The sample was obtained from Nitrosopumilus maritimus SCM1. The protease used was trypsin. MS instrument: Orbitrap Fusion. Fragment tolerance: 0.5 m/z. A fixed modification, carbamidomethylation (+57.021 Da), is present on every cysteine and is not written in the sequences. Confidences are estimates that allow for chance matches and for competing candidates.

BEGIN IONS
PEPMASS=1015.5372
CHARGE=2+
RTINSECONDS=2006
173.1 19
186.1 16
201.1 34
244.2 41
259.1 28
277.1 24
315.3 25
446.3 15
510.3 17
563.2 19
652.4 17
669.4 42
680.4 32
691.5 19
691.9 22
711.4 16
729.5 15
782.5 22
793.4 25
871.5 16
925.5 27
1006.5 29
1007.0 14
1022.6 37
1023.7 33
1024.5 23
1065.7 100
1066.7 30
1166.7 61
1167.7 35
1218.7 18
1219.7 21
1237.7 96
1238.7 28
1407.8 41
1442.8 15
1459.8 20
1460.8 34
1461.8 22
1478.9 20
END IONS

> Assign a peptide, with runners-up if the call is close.
ISGFM(ox)AGIATPADLPVGTPAK
Probability: 0.98

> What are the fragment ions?
a2 at 173.1, b2 at 201.1, y3 at 315.3, a7 or y7-NH3 at 652.4, y7 at 669.4, b7 at 680.4, y8 at 782.5, b8 at 793.4, p-H2O(2+) at 1006.5, y11 at 1065.7, y11 M+1 at 1066.7, y12 at 1166.7, y12 M+1 at 1167.7, y13-H2O at 1219.7, y13 at 1237.7, y13 M+1 at 1238.7, y15 at 1407.8, y16 at 1478.9

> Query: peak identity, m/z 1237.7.
The ion observed at m/z 1237.7 is y13. It represents the last 13 residues (ATPADLPVGTPAK), charge 1+.

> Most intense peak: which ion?
Peak m/z 1065.7 -> y11: the last 11 residues (PADLPVGTPAK), charge 1+.

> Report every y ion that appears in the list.
y3, y7, y8, y11, y12, y13, y15 and y16.